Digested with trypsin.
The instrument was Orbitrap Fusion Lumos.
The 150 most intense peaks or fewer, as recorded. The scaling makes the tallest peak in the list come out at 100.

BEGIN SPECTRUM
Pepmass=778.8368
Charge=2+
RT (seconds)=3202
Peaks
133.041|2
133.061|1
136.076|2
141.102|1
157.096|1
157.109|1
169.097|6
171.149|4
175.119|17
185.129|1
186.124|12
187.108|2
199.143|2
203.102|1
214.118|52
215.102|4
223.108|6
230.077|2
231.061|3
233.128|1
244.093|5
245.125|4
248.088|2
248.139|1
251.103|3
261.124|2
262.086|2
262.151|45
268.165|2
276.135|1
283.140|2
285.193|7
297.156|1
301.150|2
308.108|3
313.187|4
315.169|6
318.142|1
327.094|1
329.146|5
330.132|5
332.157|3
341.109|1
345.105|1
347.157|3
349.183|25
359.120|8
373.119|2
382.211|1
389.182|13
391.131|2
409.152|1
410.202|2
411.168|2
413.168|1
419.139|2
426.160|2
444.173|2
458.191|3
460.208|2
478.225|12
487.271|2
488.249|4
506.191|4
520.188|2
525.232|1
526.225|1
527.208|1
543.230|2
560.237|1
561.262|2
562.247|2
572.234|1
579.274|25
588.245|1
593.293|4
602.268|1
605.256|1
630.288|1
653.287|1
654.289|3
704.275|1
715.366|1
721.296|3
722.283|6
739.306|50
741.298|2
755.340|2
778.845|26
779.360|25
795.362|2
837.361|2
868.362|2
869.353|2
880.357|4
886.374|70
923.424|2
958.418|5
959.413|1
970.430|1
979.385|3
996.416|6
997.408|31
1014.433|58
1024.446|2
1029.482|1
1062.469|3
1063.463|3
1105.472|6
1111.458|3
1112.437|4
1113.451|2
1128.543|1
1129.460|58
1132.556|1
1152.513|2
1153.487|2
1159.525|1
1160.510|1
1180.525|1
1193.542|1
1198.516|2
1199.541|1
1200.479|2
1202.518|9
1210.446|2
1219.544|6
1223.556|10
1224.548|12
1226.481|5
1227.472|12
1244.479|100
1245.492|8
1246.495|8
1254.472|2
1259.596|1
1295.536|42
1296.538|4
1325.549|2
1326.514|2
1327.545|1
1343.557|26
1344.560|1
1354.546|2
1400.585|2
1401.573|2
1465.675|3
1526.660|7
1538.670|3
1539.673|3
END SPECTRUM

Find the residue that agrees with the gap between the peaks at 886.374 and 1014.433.
Delta = 128.059; match: glutamine (Q) (residue mass 128.059).

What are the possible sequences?
1. GGVVDDQFC[Carbamidomethyl]TESSR [99%]

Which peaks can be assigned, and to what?
175.119 -> y1; 262.151 -> y2; 349.183 -> y3; 478.225 -> y4; 579.274 -> y5; 739.306 -> y6; 886.374 -> y7; 1014.433 -> y8; 1129.460 -> y9; 1244.479 -> y10; 1343.557 -> y11; 214.118 -> b3; 313.187 -> b4; 157.109 -> y1-H2O; 245.125 -> y2-NH3; 332.157 -> y3-NH3; 561.262 -> y5-H2O; 562.247 -> y5-NH3; 721.296 -> y6-H2O; 722.283 -> y6-NH3; 868.362 -> y7-H2O; 869.353 -> y7-NH3; 996.416 -> y8-H2O; 997.408 -> y8-NH3; 1111.458 -> y9-H2O; 1112.437 -> y9-NH3; 1226.481 -> y10-H2O; 1325.549 -> y11-H2O; 410.202 -> b5-H2O; 525.232 -> b6-H2O; 653.287 -> b7-H2O; 186.124 -> a3; 285.193 -> a4; 157.096 -> int. GV; 171.149 -> int. VV-CO; 187.108 -> int. VD-CO; 199.143 -> int. VV; 215.102 -> int. VD; 231.061 -> int. DD; 244.093 -> int. DQ; 248.139 -> int. QF-CO; 262.086 -> int. C[Carbamidomethyl]T; 276.135 -> int. QF; 308.108 -> int. FC[Carbamidomethyl]; 330.132 -> int. VDD; 359.120 -> int. DDQ; 373.119 -> int. C[Carbamidomethyl]TE-H2O; 391.131 -> int. C[Carbamidomethyl]TE; 409.152 -> int. FC[Carbamidomethyl]T; 458.191 -> int. VDDQ; 506.191 -> int. DDQF; 1245.492 -> y10 isotope; 1246.495 -> y10 2nd isotope; 1344.560 -> y11 isotope

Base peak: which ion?
Identity of m/z 1244.479: y10 - the last 10 residues (DDQFCTESSR), charge 1+.

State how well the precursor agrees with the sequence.
Against the calculated m/z of 778.8359, the error is +1.1 ppm.